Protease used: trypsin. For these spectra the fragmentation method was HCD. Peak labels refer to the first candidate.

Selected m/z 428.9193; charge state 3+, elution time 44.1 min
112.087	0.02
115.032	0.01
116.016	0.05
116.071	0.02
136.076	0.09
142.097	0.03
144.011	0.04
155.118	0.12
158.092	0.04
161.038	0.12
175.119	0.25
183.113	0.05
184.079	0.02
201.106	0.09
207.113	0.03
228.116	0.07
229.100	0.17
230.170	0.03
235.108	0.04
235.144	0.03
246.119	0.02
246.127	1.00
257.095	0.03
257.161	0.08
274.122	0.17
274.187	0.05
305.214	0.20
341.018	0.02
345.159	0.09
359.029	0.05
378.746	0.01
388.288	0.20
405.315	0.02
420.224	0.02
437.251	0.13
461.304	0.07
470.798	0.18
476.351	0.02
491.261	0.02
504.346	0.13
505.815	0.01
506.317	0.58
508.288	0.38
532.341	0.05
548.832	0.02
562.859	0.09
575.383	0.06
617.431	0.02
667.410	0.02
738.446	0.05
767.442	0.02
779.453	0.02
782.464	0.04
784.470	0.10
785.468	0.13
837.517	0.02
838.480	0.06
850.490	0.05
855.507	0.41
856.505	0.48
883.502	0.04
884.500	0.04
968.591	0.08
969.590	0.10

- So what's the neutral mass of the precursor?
  It is 1283.736 Da, since (m/z − 1.00728) × 3 gives that value.

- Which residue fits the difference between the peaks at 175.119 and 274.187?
  The gap is 99.068, which matches valine (V), residue mass 99.068.

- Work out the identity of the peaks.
  175.119 is y1 +R, 274.187 is y2 +V, 437.251 is y3 +Y, 508.288 is y4 +A, 470.798 is y5 2+ +K(+304.21), 506.317 is y6 2+ +A, 562.859 is y7 2+ +L, 274.122 is b2 +C(+57.02)L, 345.159 is b3 +A, 158.092 is y1-NH3, 257.161 is y2-NH3, 420.224 is y3-NH3, 491.261 is y4-NH3, 246.127 is a2, 207.113 is int(AY-CO), 235.108 is int(AY), 476.351 is int(AK(+304.21)-CO), 504.346 is int(AK(+304.21)), 575.383 is int(AK(+304.21)A), 617.431 is int(LAK(+304.21)), 667.410 is int(K(+304.21)AY), 738.446 is int(AK(+304.21)AY), 112.087 is imm(R-NH3), 136.076 is imm(Y), 305.214 is intact tag

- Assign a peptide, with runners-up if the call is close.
  C(+57.02)LAK(+304.21)AYVR - secure, 99%

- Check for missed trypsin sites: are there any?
  No cut occurred after K4, so the count is 1.